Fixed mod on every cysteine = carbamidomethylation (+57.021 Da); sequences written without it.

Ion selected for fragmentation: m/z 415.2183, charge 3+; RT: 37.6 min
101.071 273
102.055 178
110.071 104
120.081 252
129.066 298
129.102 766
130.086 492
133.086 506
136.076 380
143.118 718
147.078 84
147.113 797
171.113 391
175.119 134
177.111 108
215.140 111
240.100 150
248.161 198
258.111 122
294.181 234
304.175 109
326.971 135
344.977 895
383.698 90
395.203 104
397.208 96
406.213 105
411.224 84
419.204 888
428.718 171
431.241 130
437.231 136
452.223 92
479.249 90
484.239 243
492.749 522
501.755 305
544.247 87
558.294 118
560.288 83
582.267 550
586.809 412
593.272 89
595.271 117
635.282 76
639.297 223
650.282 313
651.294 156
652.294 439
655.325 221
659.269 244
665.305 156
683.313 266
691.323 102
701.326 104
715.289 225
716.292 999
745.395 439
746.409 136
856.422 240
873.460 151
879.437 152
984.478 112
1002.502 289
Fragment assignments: y1 +K at 147.11 | y2 +F at 294.18 | y3 +H at 431.24 | y4 +E at 560.29 | y6 +GK at 745.40 | y7 +Q at 873.46 | y7++ at 437.23 | y8 +E at 1002.50 | y8++ at 501.76 | y9++ +I at 558.29 | y10++ +G at 586.81 | b2 +AG at 129.07 | y1-H2O at 129.10 | y1-NH3 at 130.09 | y7-NH3 at 856.42 | y7-NH3++ at 428.72 | y8-H2O at 984.48 | y8-H2O++ at 492.75 | a2 at 101.07 | internal-KEH at 395.20 | internal-GKEH at 452.22 | immonium E at 102.06 | immonium H at 110.07 | immonium F at 120.08
What it could be:
- AGIEQGKEHFK 0.99
Modifications: none
Theoretical neutral mass: 1242.6357 Da
Bonds covered: 9 of 10
From protein: Large ribosomal subunit protein uL23m (MRP20, P32387)
Taxon: Saccharomyces cerevisiae
Residues the ladder does not order: G6-K7

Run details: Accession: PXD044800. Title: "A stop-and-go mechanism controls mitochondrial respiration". The sample was taken from Saccharomyces cerevisiae. The enzyme used for digestion was trypsin. What were the spectra measured on? Orbitrap Exploris 480.